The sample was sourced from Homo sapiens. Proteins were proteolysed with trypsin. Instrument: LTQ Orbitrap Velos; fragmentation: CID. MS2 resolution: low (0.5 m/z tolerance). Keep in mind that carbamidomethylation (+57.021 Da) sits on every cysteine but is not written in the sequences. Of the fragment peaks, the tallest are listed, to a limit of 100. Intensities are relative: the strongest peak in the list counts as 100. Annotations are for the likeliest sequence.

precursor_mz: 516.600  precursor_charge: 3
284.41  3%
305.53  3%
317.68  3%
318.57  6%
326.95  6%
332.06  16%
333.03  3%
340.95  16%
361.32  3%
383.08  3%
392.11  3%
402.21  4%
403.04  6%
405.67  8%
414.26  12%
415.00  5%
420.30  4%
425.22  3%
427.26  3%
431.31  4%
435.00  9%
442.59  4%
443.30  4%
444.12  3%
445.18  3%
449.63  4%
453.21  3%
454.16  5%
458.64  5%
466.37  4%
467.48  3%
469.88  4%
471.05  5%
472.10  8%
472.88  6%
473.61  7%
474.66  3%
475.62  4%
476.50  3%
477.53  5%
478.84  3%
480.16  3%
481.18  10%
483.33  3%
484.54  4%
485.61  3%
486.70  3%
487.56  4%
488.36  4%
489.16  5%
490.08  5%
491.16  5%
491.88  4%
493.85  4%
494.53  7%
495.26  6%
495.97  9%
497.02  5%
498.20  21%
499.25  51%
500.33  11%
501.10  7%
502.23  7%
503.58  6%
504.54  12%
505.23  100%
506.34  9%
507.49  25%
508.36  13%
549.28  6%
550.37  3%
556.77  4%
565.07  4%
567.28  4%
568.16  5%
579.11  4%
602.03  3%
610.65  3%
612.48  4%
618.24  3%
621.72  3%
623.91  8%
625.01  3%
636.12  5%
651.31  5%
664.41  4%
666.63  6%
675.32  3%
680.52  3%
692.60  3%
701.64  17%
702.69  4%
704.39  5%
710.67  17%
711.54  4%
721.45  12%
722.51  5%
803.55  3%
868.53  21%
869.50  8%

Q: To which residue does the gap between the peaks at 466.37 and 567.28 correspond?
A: The separation is 100.91, consistent with threonine (T) at residue mass 101.05.

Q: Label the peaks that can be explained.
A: 340.95 -> b6++, 414.26 -> b7++, 420.30 -> y3, 435.00 -> y7++, 466.37 -> b4, 567.28 -> b5, 701.64 -> b12++ or y12-H2O++, 710.67 -> y12++, 721.45 -> y6, 722.51 -> y6 isotope, 868.53 -> y7, 869.50 -> y7 isotope

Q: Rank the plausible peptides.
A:
- KSLHTLFGDELCK (confidence 99%)

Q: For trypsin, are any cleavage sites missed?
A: 1 in total, after K1.

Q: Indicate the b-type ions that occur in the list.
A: b4, b5, b6 and b7.